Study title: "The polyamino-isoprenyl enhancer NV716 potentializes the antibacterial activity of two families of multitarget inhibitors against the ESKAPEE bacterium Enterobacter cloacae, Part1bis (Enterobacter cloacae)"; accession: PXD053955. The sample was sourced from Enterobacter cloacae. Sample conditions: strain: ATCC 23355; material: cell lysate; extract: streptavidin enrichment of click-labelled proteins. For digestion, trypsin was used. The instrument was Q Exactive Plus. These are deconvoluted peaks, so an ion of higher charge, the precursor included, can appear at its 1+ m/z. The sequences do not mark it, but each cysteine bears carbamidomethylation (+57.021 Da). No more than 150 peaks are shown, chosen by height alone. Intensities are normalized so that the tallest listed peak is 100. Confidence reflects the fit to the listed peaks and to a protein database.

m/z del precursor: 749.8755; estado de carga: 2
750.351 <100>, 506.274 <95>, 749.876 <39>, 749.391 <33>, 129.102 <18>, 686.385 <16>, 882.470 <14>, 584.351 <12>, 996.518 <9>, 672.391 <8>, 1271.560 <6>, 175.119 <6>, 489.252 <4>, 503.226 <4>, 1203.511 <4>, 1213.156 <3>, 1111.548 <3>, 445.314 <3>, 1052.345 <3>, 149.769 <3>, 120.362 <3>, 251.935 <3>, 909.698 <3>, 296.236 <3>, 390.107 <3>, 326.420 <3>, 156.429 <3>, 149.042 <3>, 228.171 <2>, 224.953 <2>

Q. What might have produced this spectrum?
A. KVCDNPSNPQLAR
Est. probability: 99%

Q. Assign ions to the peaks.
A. y1 (175.119), b2 (228.171), CDN internal (390.107), b4 (503.226), y5 (584.351), prec++ (749.876), y8 (882.470), y9 (996.518), y10 (1111.548), y11 (1271.560)

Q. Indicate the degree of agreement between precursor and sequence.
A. m/z calculated: 749.8752. Resulting error: +0.4 ppm.

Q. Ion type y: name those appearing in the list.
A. y1, y5, y8, y9, y10 and y11.

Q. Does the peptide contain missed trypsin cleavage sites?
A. The number of missed sites is 1: after K1.